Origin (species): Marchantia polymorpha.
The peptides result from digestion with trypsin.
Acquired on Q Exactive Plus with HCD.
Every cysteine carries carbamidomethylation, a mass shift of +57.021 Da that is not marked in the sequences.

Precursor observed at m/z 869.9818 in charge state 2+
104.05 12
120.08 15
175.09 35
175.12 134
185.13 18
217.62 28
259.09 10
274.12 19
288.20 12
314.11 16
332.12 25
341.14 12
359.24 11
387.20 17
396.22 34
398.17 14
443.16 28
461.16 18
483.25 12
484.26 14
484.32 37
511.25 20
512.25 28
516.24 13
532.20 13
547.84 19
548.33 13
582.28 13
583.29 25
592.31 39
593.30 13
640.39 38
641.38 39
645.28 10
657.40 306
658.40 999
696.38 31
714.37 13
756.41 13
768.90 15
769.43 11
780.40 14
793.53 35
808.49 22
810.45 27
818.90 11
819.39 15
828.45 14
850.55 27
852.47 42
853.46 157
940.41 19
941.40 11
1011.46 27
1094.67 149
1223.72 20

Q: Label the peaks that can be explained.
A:
| m/z | ion |
|---|---|
| 175.12 | y(1) +R |
| 288.20 | y(2) +I |
| 484.32 | y(4) +PV |
| 793.53 | y(7) +PVL |
| 850.55 | y(8) +G |
| 1094.67 | y(10) +PF |
| 547.84 | y(10)^2+ |
| 1223.72 | y(11) +E |
| 185.13 | b(2) +IA |
| 387.20 | b(3) +W(+15.99) |
| 516.24 | b(4) +E |
| 645.28 | b(5) +E |
| 768.90 | y(13)-H2O^2+ |
| 120.08 | F immonium |

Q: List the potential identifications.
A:
1. IAW(+15.99)EEPFGPVLPVIR - probable, 90%

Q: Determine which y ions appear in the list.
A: y1, y2, y4, y7, y8, y10 and y11.

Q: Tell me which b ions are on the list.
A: b2, b3, b4 and b5.